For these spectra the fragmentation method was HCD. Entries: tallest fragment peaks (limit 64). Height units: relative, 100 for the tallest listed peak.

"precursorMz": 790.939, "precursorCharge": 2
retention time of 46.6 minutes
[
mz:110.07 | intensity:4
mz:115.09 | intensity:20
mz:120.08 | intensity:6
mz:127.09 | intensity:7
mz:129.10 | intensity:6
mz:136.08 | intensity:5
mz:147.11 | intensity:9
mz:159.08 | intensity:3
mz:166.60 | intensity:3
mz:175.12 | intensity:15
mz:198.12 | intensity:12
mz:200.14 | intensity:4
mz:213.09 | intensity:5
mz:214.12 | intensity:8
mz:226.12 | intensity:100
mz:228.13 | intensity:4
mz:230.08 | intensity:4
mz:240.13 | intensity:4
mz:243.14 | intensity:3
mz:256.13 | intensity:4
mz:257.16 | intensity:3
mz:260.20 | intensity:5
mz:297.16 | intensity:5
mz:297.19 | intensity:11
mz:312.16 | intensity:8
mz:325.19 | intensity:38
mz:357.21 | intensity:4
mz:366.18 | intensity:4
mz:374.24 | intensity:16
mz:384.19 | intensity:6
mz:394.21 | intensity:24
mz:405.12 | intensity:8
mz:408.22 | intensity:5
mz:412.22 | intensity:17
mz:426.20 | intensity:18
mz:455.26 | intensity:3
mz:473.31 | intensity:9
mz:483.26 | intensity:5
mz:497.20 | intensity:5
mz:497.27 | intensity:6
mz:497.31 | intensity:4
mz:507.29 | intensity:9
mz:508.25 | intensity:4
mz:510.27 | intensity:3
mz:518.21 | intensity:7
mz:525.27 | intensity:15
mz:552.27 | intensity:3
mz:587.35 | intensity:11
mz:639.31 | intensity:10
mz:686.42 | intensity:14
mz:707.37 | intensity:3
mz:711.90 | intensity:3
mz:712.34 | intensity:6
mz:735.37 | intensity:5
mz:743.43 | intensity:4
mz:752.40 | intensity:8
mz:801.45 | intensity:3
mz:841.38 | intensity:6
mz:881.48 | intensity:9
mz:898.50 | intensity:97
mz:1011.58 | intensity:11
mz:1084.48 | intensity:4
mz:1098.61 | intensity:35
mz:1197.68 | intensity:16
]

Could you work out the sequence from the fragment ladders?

For the precursor at m/z 790.939 in charge state 2+, the neutral mass is 1579.863 Da.

y ladder (C-terminus first), start = water + proton (19.018):
y1 147.11: +128.09 = K
y2 260.20: +113.09 = L/I
y3 374.24: +114.04 = N
y4 473.31: +99.07 = V
y5 587.35: +114.04 = N
y6 686.42: +99.07 = V
y7 801.45: +115.03 = D
y8 898.50: +97.05 = P
y9 1011.58: +113.08 = L/I
y10 1098.61: +87.03 = S
y11 1197.68: +99.07 = V
The last y ion falls 383.19 short of MH+, which corresponds to an unread stretch

For the b series, read from the N-terminus and start from a proton (1.007):
b2 159.08: +158.07 = possibly A + S, or G + T (order not shown)
b3 256.13: +97.05 = P
b4 384.19: +128.06 = Q
b5 483.26: +99.07 = V

Result: [158.07]PQVSLPDVNVNLK, incomplete where a mass is shown. Mass does not tell L from I, so L stands for either.

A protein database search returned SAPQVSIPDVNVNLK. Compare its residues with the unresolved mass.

- SA: calculated 158.069, observed 158.07
The peptide's calculated mass is 1579.857 Da.

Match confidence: 0.99
Ions assigned: y1-H2O = 129.10, y1 = 147.11, b2 = 159.08, a3 = 228.13, b3 = 256.13, y2 = 260.20, internal APQ = 297.16, internal PDV = 312.16, internal PQV = 325.19, y3-NH3 = 357.21, b4-H2O = 366.18, y3 = 374.24, b4 = 384.19, internal PQVS = 412.22, internal PDVN = 426.20, a5 = 455.26, y4 = 473.31, b5 = 483.26, internal PDVNV = 525.27, b6-H2O = 552.27, y5 = 587.35, internal PDVNVN = 639.31, y6 = 686.42, y13^2+ = 711.90, y7 = 801.45, y8-NH3 = 881.48, y8 = 898.50, y9 = 1011.58, y10 = 1098.61, y11 = 1197.68